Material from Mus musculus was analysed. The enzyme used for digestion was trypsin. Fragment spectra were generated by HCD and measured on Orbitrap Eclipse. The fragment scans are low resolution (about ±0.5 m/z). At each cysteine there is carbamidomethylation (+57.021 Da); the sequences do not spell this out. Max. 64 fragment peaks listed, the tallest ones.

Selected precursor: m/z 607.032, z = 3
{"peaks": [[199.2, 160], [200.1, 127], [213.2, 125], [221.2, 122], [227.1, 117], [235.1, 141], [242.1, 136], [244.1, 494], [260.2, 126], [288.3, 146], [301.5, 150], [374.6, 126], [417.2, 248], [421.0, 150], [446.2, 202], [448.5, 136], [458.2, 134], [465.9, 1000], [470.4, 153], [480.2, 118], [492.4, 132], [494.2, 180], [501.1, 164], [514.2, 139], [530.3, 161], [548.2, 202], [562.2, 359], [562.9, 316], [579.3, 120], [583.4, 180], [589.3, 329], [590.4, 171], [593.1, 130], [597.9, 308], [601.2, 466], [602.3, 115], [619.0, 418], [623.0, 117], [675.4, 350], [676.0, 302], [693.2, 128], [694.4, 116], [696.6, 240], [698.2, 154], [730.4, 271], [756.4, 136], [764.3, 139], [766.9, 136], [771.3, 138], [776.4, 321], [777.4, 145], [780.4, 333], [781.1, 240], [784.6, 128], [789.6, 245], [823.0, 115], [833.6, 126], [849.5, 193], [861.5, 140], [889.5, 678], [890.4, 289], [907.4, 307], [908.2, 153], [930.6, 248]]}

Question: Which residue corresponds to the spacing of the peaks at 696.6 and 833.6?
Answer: The observed gap, 137.0, agrees with the residue mass of histidine (H), 137.1.

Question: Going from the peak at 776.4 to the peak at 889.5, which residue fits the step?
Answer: The spacing comes out at 113.1. That corresponds to leucine or isoleucine (L/I), residue mass 113.1.

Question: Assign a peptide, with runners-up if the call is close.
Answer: VYRDELLPHILPLLK 99%

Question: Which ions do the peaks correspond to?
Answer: 235.1 [a2], 260.2 [y2], 417.2 [y7++], 465.9 [y8++], 470.4 [y4], 562.2 [b9++], 583.4 [y5], 601.2 [precursor-H2O+++], 619.0 [b10++], 675.4 [b11++], 696.6 [y6], 776.4 [b6], 777.4 [b6 13C], 780.4 [b13++], 833.6 [y7], 889.5 [b7], 890.4 [b7 13C], 930.6 [y8]

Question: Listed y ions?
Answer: y2, y4, y5, y6, y7 and y8.

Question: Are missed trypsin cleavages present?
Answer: Missed after R3; count 1.

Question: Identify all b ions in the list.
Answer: b6, b7, b9, b10, b11 and b13.